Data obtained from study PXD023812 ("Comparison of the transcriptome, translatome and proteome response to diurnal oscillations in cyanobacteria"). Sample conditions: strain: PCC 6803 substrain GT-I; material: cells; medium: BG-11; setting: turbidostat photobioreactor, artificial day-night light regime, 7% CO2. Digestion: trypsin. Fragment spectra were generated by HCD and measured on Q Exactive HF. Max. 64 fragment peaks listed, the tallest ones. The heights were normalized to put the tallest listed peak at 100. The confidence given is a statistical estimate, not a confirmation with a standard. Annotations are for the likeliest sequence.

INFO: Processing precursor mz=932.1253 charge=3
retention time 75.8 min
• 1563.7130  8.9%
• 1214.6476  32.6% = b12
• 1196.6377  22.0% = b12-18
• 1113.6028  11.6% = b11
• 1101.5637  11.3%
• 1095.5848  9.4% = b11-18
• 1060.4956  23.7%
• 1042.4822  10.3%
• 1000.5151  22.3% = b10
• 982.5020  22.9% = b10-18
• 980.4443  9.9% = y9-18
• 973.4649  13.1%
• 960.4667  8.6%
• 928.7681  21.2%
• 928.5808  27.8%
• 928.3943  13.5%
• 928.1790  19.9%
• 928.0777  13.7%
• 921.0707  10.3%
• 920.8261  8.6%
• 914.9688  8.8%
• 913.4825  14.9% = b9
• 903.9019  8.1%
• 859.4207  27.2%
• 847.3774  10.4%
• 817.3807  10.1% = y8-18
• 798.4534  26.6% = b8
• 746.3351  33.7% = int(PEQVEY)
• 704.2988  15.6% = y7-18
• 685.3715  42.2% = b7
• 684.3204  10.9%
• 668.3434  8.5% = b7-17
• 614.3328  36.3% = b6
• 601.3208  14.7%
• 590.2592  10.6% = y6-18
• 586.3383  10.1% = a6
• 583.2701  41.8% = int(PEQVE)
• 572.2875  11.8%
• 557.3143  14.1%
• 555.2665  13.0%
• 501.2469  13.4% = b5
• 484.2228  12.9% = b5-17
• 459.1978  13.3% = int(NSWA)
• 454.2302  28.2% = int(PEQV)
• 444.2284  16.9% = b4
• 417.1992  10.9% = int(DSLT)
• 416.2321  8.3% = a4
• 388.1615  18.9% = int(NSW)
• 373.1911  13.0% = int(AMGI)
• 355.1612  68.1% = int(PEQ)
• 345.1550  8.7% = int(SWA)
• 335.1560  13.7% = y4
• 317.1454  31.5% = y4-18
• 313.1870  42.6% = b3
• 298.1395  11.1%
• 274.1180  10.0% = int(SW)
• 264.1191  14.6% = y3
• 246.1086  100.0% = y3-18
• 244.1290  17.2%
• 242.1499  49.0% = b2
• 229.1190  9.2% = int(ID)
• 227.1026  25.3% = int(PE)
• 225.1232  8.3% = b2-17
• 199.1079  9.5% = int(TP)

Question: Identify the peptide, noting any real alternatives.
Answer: LQAMGIAIDSLTPEQVEYINSWASGT (confidence 99%)

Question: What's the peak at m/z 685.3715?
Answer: The peak at m/z 685.3715 is assigned to b7, which represents the first 7 residues (LQAMGIA), charge 1+.

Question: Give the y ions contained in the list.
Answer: y3 and y4.